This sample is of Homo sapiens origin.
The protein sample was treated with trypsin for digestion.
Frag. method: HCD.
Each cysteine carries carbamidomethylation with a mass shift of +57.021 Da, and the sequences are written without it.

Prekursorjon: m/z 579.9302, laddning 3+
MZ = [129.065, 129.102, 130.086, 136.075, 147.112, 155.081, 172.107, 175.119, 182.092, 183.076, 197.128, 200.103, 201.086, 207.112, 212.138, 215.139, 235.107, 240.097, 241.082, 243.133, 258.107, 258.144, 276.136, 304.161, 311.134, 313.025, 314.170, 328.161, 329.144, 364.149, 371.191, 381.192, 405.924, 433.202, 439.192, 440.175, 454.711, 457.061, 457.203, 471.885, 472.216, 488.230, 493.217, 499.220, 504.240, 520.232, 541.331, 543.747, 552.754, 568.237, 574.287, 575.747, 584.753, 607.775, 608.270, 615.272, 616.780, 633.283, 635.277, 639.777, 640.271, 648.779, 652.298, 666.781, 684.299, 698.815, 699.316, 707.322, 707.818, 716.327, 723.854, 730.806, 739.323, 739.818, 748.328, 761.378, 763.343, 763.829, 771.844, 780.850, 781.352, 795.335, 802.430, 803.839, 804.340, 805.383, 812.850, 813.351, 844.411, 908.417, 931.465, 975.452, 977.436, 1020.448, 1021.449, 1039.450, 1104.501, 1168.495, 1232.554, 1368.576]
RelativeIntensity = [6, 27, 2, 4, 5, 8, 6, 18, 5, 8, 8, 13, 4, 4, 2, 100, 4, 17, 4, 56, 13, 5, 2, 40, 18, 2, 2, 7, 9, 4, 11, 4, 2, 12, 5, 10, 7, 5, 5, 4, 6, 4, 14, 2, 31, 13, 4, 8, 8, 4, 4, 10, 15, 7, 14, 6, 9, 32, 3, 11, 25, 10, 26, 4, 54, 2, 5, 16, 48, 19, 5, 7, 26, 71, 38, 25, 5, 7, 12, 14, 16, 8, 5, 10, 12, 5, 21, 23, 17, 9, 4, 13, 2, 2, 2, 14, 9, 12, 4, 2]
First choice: LEQAQEMM(+15.99)KEAEER
Confidence: very high
Modifications: oxidation on M8
Monoisotopic mass: 1736.7709 Da
Precursor mass error: -1.2 ppm
Matched intensity: 75%
Bond coverage: 13 of 13
Source protein: Beta-taxilin (TXLNB, Q8N3L3)
Species: Homo sapiens
Stretches of unproven order: none
Peaks accounted for:
  172.107 internal QA-28
  175.119 y1
  183.076 internal EA-18
  200.103 internal QA
  201.086 internal EA
  215.139 a2
  240.097 internal EQ-18
  243.133 b2
  258.107 internal EQ
  258.144 internal KE
  276.136 internal M(+15.99)K
  304.161 y2
  311.134 internal EQA-18
  328.161 internal QAQ
  329.144 internal EQA
  371.191 b3
  381.192 y6(2+)
  433.202 y3
  454.711 y7(2+)
  457.203 internal EQAQ
  488.230 y8-64(2+)
  499.220 y12(3+)
  504.240 y4
  520.232 y8(2+)
  552.754 y9-64(2+)
  575.747 y9-18(2+)
  584.753 y9(2+)
  615.272 y5-18
  616.780 y10-64(2+)
  633.283 y5
  639.777 y10-18(2+)
  640.271 y10-17(2+)
  648.779 y10(2+)
  652.298 y11-64(2+)
  684.299 y11(2+)
  716.327 y12-64(2+)
  739.323 y12-18(2+)
  739.818 y12-17(2+)
  748.328 y12(2+)
  761.378 y6
  780.850 y13-64(2+)
  781.352 y13-64(2+)+i
  803.839 y13-18(2+)
  804.340 y13-17(2+)
  812.850 y13(2+)
  813.351 b7-17
  844.411 y7-64
  908.417 y7
  975.452 y8-64
  1021.449 y8-18
  1039.450 y8
  1104.501 y9-64
  1168.495 y9
  1232.554 y10-64